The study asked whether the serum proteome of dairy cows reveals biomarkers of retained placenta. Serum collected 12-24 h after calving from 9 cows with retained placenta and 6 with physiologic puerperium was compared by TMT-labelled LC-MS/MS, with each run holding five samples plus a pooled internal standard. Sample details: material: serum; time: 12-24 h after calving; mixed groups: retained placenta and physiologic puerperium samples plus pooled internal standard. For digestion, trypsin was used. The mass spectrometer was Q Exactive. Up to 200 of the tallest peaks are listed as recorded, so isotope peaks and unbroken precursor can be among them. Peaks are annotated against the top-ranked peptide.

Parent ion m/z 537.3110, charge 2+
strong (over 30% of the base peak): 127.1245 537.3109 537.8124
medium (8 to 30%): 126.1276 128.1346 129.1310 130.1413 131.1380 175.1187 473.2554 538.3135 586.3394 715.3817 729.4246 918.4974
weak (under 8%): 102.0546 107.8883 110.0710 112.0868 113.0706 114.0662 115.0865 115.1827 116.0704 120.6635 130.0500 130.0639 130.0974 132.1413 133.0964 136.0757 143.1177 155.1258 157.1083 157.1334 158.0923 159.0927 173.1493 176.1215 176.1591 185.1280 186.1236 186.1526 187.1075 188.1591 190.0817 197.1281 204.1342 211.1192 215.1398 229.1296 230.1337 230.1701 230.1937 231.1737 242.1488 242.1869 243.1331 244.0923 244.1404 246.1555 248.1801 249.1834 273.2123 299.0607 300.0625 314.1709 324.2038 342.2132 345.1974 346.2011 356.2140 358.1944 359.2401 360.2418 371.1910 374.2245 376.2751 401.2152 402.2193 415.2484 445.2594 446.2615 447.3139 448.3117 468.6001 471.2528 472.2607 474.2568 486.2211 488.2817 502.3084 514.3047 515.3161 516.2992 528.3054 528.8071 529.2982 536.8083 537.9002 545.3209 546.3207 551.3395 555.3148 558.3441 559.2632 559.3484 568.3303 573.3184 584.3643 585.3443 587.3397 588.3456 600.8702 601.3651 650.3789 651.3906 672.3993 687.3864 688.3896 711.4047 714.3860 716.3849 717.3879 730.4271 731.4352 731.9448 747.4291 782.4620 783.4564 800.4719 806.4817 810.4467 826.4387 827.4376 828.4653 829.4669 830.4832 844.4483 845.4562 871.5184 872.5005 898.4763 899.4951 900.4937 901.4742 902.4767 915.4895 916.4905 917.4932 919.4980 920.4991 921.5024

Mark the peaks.
Imm-E 102.0546; Imm-R-NH3 112.0868; reporter 126.1276; reporter 127.1245; reporter 128.1346; reporter 129.1310; reporter 130.1413; reporter 131.1380; reporter+i 132.1413; y1-H2O 157.1083; int. AL-CO 157.1334; y1-NH3 158.0923; y1 175.1187; y1+i 176.1215; int. AL 185.1280; int. LE-CO 215.1398; y2-NH3 229.1296; y2-NH3+i 230.1337; cleaved tag 230.1701; cleaved tag+i 231.1737; int. GAL 242.1488; int. LE 243.1331; y2 246.1555; int. ALE 314.1709; y3-NH3 342.2132; b1 345.1974; b1+i 346.2011; y7-H2O²⁺ 356.2140; y3 359.2401; y3+i 360.2418; int. GALE 371.1910; a2 374.2245; b2 402.2193; a3 445.2594; a3+i 446.2615; y4-NH3 471.2528; b3 473.2554; b3+i 474.2568; y4 488.2817; precursor-H2O²⁺ 528.3054; precursor-H2O²⁺+i 528.8071; precursor²⁺ 537.3109; precursor²⁺+i 537.8124; precursor²⁺+2i 538.3135; a4 558.3441; a4+i 559.3484; b4-H2O 568.3303; b4 586.3394; b4+i 587.3397; b4+2i 588.3456; y5 601.3651; y6 672.3993; a5 687.3864; a5+i 688.3896; b5 715.3817; b5+i 716.3849; b5+2i 717.3879; y7 729.4246; y7+i 730.4271; y7+2i 731.4352; a6 800.4719; b6 828.4653; b6+i 829.4669; b7 899.4951; b7+i 900.4937

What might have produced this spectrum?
{"(tmt)-DGALELAR": "99%"}